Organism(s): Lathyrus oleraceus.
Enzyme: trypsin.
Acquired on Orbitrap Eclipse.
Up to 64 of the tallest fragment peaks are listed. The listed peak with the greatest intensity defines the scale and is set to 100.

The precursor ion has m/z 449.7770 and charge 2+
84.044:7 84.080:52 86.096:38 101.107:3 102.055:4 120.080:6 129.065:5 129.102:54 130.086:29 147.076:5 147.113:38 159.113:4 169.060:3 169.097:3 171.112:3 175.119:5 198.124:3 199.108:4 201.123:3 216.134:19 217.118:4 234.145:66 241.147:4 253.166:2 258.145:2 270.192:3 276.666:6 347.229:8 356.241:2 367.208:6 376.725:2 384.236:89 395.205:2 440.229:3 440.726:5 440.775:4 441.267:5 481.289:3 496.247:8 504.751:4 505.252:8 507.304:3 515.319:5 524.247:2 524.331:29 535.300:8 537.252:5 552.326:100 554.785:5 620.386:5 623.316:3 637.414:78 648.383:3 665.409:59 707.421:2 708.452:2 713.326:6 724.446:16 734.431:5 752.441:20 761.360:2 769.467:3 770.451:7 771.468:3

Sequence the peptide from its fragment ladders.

The precursor, m/z 449.7770 with charge state 2+, has neutral mass 897.539 Da.

y series (read from the C-terminus; start 19.018, water plus a proton):
y1 147.113: +128.095 = K
y2 234.145: +87.032 = S
y3 347.229: +113.084 = L/I
y5 515.319: +168.090 = a gap, perhaps A + P
From the last y ion up to MH+: 383.23 = a stretch of undetermined residues

Reading from the N-terminal end, the b series starts at a proton (1.007):
b2 270.192: +269.185 = a gap, perhaps L/I + R
b3 384.236: +114.044 = N
b4 481.289: +97.053 = P
b5 552.326: +71.037 = A
b6 665.409: +113.083 = L/I
b7 752.441: +87.032 = S
Whole peptide (MH+, less water) minus the last b ion: 128.10 = K

So far the sequence reads <gap 269.185>NPALSK, with masses in place of the unread parts. Each L may be isoleucine.

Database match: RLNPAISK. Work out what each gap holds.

269.185 = RL (calculated 269.185)
The peptide's calculated mass is 897.540 Da.

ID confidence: 99%
Explained peaks:
84.080 → imm K-NH3
86.096 → imm L/I
101.107 → imm K
129.102 → y1-H2O
130.086 → y1-NH3
147.113 → y1
169.097 → int. PA
201.123 → y4-NH3^2+
216.134 → y2-H2O
217.118 → y2-NH3
234.145 → y2
241.147 → b4^2+
253.166 → b2-NH3
270.192 → b2
276.666 → b5^2+
347.229 → y3
356.241 → a3
367.208 → b3-NH3
376.725 → b7^2+
384.236 → b3
440.775 → precursor-H2O^2+
441.267 → precursor-NH3^2+
481.289 → b4
515.319 → y5
524.331 → a5
535.300 → b5-NH3
552.326 → b5
637.414 → a6
648.383 → b6-NH3
665.409 → b6
724.446 → a7
734.431 → b7-H2O
752.441 → b7